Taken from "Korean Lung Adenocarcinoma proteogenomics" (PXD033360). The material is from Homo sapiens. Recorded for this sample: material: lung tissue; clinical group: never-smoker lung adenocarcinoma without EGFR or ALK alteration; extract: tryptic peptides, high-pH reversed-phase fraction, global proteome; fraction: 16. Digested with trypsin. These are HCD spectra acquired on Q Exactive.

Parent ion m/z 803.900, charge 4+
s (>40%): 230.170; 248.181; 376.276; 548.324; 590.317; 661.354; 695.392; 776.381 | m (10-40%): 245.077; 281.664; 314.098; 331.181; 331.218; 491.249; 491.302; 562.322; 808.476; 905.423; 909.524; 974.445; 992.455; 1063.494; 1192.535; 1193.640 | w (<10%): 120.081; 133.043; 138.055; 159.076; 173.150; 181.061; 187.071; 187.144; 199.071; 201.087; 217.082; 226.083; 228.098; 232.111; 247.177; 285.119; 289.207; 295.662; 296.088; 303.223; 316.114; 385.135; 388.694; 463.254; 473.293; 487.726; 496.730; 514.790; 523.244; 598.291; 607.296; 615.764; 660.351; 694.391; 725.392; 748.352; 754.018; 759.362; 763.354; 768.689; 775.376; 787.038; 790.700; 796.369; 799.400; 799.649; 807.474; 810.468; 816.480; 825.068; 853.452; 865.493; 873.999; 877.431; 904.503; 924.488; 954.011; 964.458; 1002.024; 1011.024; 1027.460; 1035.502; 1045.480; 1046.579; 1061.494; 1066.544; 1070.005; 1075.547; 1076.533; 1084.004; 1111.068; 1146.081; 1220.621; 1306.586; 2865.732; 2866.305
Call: (+229.16)-TC(+57.02)VADESAENC(+57.02)DK(+229.16)S(+27.99)LHTLFGDK(+229.16)
Match probability: 0.90
Modified residues: a TMT 6/10/11-plex tag on the N-terminus, carbamidomethylation on C2, carbamidomethylation on C11, a TMT 6/10/11-plex tag on K13, formylation on S14 and a TMT 6/10/11-plex tag on K22; Calculated monoisotopic mass: 3211.5734 Da; Backbone bonds with an ion: 20 of 21; Protein match: Albumin (ALB, P02768); Measured neutral mass: 3211.571 Da
Identified fragments: F immonium = 120.08 | C(cam) immonium = 133.04 | int. SA = 159.08 | int. AD = 187.07 | int. ES-H2O = 199.07 | int. AE = 201.09 | int. ES = 217.08 | tag ion = 230.17 | int. DE = 245.08 | a1 = 303.22 | int. ADE = 316.11 | b1 = 331.22 | y1 = 376.28 | a2 = 463.25 | y2-H2O = 473.29 | b2 = 491.25 | y2 = 491.30 | y7-H2O(2+) = 514.79 | y3 = 548.32 | a3 = 562.32 | b3 = 590.32 | b4 = 661.35 | y4 = 695.39 | int. C(+57.02)DK(+229.16)S(+27.99) = 748.35 | b16(3+) = 768.69 | b5 = 776.38 | p-H2O(4+) = 799.40 | p-NH3(4+) = 799.65 | y10-H2O(2+) = 807.47 | y5 = 808.48 | y10(2+) = 816.48 | y11(2+) = 874.00 | a6 = 877.43 | b6 = 905.42 | y6 = 909.52 | y12(2+) = 954.01 | a7 = 964.46 | b7-H2O = 974.45 | b7 = 992.46 | y13-H2O(2+) = 1002.02 | y13(2+) = 1011.02 | b14(2+) = 1027.46 | a8 = 1035.50 | b8-H2O = 1045.48 | y7 = 1046.58 | b8 = 1063.49 | y14-H2O(2+) = 1066.54 | y14(2+) = 1075.55 | b15(2+) = 1084.00 | y15(2+) = 1111.07 | y16-NH3(2+) = 1146.08 | b9 = 1192.54 | b10 = 1306.59